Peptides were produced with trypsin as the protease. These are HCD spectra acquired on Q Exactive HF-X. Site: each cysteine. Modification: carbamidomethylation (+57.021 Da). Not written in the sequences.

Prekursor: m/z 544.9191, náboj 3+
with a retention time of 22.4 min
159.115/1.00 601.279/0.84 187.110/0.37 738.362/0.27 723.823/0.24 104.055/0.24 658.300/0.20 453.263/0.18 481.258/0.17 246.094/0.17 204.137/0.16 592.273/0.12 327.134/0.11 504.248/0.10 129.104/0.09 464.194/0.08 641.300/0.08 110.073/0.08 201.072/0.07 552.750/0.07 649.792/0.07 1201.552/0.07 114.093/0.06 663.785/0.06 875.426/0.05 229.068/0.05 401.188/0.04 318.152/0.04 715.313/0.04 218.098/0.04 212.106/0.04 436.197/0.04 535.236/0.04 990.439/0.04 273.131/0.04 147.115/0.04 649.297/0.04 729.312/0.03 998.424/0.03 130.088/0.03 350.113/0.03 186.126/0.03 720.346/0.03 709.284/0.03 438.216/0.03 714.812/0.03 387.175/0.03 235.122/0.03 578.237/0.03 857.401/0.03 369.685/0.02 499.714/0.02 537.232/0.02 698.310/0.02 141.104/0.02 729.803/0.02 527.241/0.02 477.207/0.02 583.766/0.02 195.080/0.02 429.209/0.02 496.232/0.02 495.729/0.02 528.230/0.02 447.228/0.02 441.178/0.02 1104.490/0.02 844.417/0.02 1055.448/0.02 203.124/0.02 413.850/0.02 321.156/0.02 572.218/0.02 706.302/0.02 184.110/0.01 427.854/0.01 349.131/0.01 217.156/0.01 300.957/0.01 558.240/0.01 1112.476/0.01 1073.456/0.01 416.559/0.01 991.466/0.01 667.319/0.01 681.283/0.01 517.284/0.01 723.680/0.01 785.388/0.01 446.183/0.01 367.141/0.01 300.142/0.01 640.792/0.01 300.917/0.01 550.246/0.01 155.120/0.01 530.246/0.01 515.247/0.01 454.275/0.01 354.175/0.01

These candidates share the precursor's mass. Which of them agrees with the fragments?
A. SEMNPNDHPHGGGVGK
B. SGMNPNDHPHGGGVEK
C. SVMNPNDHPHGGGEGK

Option C: SVMNPNDHPHGGGEGK. Per candidate, the matched b and y ions number 3 for A, 1 for B and 21 for C.

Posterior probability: 99%
Fragment annotation: 159.115 is a2, 601.279 is y12 2+, 187.110 is b2, 738.362 is y8, 723.823 is y14 2+, 104.055 is immonium M, 658.300 is y13 2+, 246.094 is int. MN, 204.137 is y2, 592.273 is y12-H2O 2+, 327.134 is int. PND, 504.248 is y6, 129.104 is y1-H2O, 464.194 is int. PNDH, 641.300 is y7, 110.073 is immonium H, 552.750 is y11 2+, 649.792 is y13-NH3 2+, 1201.552 is y12, 875.426 is y9, 318.152 is b3, 715.313 is b14 2+, 218.098 is int. MN-CO, 212.106 is int. NP, 535.236 is int. PHGGGE, 990.439 is y10, 147.115 is y1, 649.297 is y13-H2O 2+, 130.088 is y1-NH3, 186.126 is y2-H2O, 720.346 is y8-H2O, 438.216 is y9 2+, 714.812 is y14-H2O 2+, 235.122 is int. HP, 857.401 is y9-H2O, 369.685 is y8 2+, 698.310 is int. PNDHPH, 429.209 is y5-H2O, 496.232 is y10 2+ 13C, 495.729 is y10 2+, 447.228 is y5, 441.178 is int. NPND, 1104.490 is y11, 321.156 is y7 2+, 706.302 is b14-H2O 2+, 184.110 is int. NP-CO, 1112.476 is b10-NH3, 367.141 is int. NDH, 300.142 is b3-H2O